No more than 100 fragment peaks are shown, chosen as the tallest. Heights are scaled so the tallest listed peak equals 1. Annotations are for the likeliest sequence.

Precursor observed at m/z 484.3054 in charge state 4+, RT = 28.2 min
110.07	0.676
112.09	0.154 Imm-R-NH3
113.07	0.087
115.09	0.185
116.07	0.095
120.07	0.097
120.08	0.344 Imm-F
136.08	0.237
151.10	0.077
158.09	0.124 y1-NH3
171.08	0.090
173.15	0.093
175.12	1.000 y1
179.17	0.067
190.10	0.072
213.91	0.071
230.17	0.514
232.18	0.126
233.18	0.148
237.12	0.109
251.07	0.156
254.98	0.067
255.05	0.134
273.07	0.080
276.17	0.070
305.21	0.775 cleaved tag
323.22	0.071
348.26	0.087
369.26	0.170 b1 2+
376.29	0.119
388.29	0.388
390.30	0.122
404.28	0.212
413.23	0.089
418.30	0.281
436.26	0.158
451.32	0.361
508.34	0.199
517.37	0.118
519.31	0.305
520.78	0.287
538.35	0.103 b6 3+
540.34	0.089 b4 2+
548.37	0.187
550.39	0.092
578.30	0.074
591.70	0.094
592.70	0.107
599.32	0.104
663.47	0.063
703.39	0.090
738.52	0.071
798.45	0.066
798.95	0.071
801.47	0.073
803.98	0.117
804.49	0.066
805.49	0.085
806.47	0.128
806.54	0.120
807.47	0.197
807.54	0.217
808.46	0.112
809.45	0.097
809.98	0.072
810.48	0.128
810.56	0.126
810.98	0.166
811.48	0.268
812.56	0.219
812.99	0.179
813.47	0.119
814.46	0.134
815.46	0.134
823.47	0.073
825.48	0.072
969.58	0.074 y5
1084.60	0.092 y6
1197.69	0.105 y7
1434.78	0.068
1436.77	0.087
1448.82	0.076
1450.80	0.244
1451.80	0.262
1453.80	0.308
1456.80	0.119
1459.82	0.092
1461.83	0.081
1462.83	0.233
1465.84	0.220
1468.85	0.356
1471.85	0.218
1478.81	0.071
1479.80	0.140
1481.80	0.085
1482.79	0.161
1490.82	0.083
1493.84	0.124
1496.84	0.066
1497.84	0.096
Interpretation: (+304.21)-K(+304.21)LDNTK(+304.21)FR
Probability: 0.90
Molecular formula: C69[13C]21H151N17[15N]6O22 | Error: -0.3 ppm | Intensity explained: 19% | Bonds covered: 6 of 7 | Source protein: Serine/arginine-rich splicing factor 1 (SRSF1, Q07955) | Position in protein: 174-181

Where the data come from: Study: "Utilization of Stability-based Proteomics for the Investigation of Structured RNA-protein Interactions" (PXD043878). Material from Homo sapiens was analysed. Conditions of this sample: strain: LNCaP; material: nuclear lysate. Digest: trypsin. The mass spectrometer used was Orbitrap Exploris 480, with HCD as the fragmentation method.